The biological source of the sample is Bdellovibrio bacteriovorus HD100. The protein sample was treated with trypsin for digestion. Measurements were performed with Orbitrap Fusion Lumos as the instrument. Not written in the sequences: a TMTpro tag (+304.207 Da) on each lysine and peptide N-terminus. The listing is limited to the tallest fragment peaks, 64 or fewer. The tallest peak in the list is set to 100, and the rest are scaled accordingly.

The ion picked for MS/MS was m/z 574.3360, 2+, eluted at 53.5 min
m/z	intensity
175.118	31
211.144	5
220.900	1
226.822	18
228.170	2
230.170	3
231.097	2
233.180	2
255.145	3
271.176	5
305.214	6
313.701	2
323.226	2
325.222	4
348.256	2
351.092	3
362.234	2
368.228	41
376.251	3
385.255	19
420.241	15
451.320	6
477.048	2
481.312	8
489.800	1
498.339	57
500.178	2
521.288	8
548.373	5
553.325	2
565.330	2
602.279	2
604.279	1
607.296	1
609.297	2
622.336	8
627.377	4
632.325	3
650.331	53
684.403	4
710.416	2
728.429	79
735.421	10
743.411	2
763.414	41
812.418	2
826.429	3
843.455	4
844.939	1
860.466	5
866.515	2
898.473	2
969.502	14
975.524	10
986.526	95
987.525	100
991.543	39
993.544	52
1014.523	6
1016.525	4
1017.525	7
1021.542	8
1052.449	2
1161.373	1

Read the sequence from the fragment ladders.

A neutral mass of 1146.657 Da follows from the precursor at m/z 574.3360 with charge 2+.

Take water plus a proton (19.018) as the start and read the y series from the C-terminus:
y1 175.118: +156.100 = R
y3 385.255: +210.137 = a gap that could be L/I + P
y4 498.339: +113.084 = L/I
y5 627.377: +129.038 = E
y6 728.429: +101.052 = T
Subtract the last y ion from the whole peptide (MH+): 419.24 = D with the terminal +304.21

b series, N-terminal residue first, counted from a proton (1.007):
b1 420.241: +419.234 = D with the terminal +304.21
b2 521.288: +101.047 = T
b3 650.331: +129.043 = E
b4 763.414: +113.083 = L/I
b5 860.466: +97.052 = P
From the last b ion to the whole peptide (MH+ - H2O): 269.19 = a gap that could be L/I + R

From b 860.466, y 175.118 and the neutral mass: 113.09 = L/I

The peptide comes out as DTELPIR, calculated mass 1146.657 Da. The steps do not tell L from I, so the letters chosen there are not shown by the ladders.

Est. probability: 99%
Marked peaks: 175.12 y1 | 211.14 int. LP | 231.10 int. TE | 271.18 y2-NH3 | 305.21 cleaved tag | 368.23 y3-NH3 | 385.26 y3 | 420.24 b1 | 481.31 y4-NH3 | 498.34 y4 | 521.29 b2 | 565.33 precursor-H2O++ | 622.34 a3 | 627.38 y5 | 632.33 b3-H2O | 650.33 b3 | 710.42 y6-H2O | 728.43 y6 | 735.42 a4 | 763.41 b4 | 860.47 b5